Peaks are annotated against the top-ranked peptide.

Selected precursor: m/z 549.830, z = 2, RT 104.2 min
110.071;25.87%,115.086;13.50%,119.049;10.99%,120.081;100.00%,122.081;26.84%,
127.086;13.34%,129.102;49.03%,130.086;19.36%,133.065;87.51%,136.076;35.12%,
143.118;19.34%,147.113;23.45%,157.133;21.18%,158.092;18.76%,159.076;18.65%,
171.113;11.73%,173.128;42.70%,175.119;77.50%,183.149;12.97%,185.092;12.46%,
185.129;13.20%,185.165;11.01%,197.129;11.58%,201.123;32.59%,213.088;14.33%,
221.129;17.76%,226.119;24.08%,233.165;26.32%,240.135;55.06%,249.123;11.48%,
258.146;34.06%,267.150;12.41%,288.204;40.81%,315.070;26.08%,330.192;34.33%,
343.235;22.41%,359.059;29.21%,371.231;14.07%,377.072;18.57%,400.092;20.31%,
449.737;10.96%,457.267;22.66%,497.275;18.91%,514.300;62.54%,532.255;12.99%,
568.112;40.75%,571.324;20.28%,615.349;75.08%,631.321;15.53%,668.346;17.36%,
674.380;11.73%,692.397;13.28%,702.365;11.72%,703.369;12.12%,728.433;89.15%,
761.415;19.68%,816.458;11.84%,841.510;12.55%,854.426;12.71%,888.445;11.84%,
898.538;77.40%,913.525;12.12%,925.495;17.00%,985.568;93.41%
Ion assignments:
  143.118 internal GL-28
  158.092 y1-17
  171.113 internal GL
  173.128 a2
  175.119 y1
  201.123 b2
  240.135 b3-18
  258.146 b3
  288.204 y2
  343.235 a4
  371.231 b4
  497.275 y4-17
  514.300 y4
  615.349 y5
  728.433 y6
  841.510 y7
  898.538 y8
  985.568 y9
Candidate: ISGLLTPELR
Match confidence: 99%
Modifications: none | Molecular formula: C49H87N13O15 | Matched intensity: 44% | Bond coverage: 8 of 9 | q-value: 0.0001 | Measured neutral mass: 1097.645 Da

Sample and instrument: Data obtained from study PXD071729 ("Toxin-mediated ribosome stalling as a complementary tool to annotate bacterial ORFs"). The analysed material came from Mycobacterium tuberculosis H37Rv. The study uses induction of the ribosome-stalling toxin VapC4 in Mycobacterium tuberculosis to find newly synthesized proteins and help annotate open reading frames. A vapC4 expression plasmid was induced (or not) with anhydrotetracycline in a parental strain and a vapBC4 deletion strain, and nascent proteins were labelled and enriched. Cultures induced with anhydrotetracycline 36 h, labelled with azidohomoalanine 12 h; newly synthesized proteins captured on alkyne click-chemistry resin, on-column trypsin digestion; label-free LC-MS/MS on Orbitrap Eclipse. The peptides result from digestion with trypsin. The mass spectrometer used for acquisition was Orbitrap Eclipse.